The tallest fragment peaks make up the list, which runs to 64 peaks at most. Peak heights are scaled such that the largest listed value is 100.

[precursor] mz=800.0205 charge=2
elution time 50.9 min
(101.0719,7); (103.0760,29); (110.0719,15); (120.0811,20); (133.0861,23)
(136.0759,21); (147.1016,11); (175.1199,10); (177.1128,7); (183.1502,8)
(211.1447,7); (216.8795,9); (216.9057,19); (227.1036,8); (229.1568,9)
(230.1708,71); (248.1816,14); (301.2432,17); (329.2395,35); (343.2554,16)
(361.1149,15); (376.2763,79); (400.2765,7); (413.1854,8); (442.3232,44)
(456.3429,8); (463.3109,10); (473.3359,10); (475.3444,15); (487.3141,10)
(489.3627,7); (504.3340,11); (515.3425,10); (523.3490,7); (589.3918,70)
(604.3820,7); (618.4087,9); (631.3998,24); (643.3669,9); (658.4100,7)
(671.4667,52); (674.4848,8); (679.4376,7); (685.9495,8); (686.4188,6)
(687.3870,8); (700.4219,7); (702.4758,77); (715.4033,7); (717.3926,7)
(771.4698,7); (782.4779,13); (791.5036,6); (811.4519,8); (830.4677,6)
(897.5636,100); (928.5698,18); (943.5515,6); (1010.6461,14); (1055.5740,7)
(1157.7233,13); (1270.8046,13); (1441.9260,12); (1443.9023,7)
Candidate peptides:
  [TMT6plex]-VLFLPEPVVK[TMT6plex] [firm, 99%]
Formula: C73[13C]8H133N13[15N]2O17 | Calculated mass: 1598.0213 Da | Error: +3.2 ppm | Cleavages seen: 7 of 9 | Organism: Rattus norvegicus
Fragment assignments: {"immonium F": 120.0811, "int. LP-CO": 183.1502, "int. LP": 211.1447, "int. PE": 227.1036, "cleaved tag": 230.1708, "a1": 301.2432, "b1": 329.2395, "y1": 376.2763, "b2": 442.3232, "y2": 475.3444, "b3": 589.3918, "y4": 671.4667, "a4": 674.4848, "b4": 702.4758, "prec-NH3 2+": 791.5036, "y6": 897.5636, "b6": 928.5698, "y7": 1010.6461, "y8": 1157.7233, "y9": 1270.8046}

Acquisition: The sample was obtained from Rattus norvegicus. Sample conditions: material: adenohypophysis; multiplexed conditions: negative control and GnRH (gonadorelin) treated. The peptides come from proteins digested with trypsin. The mass spectrometer used was Q Exactive HF, with HCD as the fragmentation method.